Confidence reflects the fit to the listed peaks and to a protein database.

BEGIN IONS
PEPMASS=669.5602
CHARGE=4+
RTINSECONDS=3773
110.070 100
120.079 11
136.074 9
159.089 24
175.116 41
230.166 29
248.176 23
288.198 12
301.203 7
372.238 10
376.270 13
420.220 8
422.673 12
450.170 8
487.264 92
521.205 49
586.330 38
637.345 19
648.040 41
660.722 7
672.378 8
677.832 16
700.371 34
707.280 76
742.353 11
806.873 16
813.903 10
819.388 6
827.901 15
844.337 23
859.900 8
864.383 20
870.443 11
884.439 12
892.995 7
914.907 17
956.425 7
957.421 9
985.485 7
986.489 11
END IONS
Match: [+229.1629]-AADVNM[+15.9949]TDEEGRALLHWAC[+57.0215]DR - high
Elemental formula: C108[13C]4H176N33[15N]O38S2; Organism: Mus musculus; Order not shown by the fragments: G11-L14, C19-D20
Ions assigned: 175.116 = y1; 450.170 = y3; 521.205 = y4; 707.280 = y5; 844.337 = y6; 422.673 = y6(2+); 957.421 = y7; 677.832 = y11(2+); 742.353 = y12(2+); 806.873 = y13(2+); 864.383 = y14(2+); 914.907 = y15(2+); 301.203 = b1; 372.238 = b2; 487.264 = b3; 586.330 = b4; 700.371 = b5; 859.900 = b14(2+); 672.378 = a5; 110.070 = imm H; 159.089 = imm W; 230.166 = intact tag

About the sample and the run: Taxonomy: Mus musculus. Sample conditions: run type: fraction series; material: striatum; mixed conditions: vehicle + L-dopa and sitagliptin + L-dopa; fraction: fraction 07. Digest: trypsin. Instrument: Orbitrap Exploris 240, HCD.